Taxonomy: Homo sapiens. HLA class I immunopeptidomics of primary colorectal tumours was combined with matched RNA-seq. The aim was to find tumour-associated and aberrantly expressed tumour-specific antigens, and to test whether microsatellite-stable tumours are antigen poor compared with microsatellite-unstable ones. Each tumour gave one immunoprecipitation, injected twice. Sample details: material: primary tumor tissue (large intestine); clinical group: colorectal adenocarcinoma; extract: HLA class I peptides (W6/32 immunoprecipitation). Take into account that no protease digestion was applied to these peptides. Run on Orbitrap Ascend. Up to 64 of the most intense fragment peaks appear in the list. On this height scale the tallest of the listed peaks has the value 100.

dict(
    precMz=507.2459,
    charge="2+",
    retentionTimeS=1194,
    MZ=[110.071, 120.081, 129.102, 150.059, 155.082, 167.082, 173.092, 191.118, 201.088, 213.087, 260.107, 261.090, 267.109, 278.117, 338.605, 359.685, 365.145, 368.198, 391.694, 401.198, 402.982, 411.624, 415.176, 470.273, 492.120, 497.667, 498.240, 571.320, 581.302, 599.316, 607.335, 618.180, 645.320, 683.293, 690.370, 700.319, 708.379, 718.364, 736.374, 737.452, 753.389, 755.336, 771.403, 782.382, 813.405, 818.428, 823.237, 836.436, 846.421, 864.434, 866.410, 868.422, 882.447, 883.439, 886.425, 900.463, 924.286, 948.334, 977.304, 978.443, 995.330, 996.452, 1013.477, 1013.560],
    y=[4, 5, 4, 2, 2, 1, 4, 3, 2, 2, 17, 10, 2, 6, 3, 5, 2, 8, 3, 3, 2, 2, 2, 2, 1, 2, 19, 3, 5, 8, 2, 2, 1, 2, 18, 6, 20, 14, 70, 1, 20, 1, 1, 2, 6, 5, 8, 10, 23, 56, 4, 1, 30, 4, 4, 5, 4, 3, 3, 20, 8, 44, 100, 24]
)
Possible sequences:
#1 EAIREHQM, confident
Mods: none | Chemical formula: C41H68N14O14S | Theoretical neutral mass: 1012.4760 Da | Error: +1.2 ppm | Intensity explained: 45% | Measured neutral mass: 1012.477 Da
What each peak is: 736.37 is b6 | 864.43 is b7 | 846.42 is b7-H2O | 708.38 is a6 | 498.24 is precursor-H2O^2 | 260.11 is y2-H2O | 718.36 is b6-H2O | 261.09 is y2-NH3 | 836.44 is a7 | 599.32 is b5 | 813.41 is y6 | 700.32 is y5 | 278.12 is y2 | 359.69 is b6-H2O^2 | 581.30 is b5-H2O | 110.07 is immonium H | 173.09 is a2 | 571.32 is a5 | 201.09 is b2 | 470.27 is b4 | 415.18 is y3 | 683.29 is y5-NH3 | 150.06 is y1